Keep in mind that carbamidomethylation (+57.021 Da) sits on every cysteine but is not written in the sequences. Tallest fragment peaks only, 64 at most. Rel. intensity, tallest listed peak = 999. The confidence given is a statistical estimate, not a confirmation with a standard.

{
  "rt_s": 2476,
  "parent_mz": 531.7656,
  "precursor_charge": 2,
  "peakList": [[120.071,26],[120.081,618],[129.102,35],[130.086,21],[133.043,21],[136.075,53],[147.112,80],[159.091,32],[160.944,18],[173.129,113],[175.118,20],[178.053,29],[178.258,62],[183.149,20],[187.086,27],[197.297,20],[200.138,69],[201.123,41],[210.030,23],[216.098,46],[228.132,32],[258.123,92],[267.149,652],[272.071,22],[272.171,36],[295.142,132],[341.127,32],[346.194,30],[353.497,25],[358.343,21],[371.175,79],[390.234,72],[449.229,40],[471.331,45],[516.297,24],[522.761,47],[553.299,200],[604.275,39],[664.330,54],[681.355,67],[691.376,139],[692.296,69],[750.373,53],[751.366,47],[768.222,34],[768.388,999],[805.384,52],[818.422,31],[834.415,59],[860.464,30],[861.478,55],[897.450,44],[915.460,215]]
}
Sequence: FFSQYGSVK 0.99
Modified residues: none
Chemical formula: C51H71N11O14
Matched intensity: 70%
Taxon: Mus musculus
Measured neutral mass: 1061.517 Da
Order not fixed by the main ion series: G6-V8
Fragment annotation:
* 147.112 = y1
* 390.234 = y4
* 553.299 = y5
* 681.355 = y6
* 768.388 = y7
* 915.460 = y8
* 295.142 = b2
* 129.102 = y1-H2O
* 130.086 = y1-NH3
* 664.330 = y6-NH3
* 750.373 = y7-H2O
* 751.366 = y7-NH3
* 897.450 = y8-H2O
* 449.229 = y8-H2O^2
* 267.149 = a2
* 522.761 = p-H2O^2
* 216.098 = int(SQ)
* 120.081 = F immonium
* 136.075 = Y immonium

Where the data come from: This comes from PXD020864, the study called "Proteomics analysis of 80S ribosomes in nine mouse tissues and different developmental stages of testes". Biological source: Mus musculus. Experimental condition: material: testis; time: 4 weeks postnatal; extract: 80S ribosome (monosome) proteins. Protease used: trypsin. Fragmentation: HCD; instrument: Orbitrap Fusion Lumos.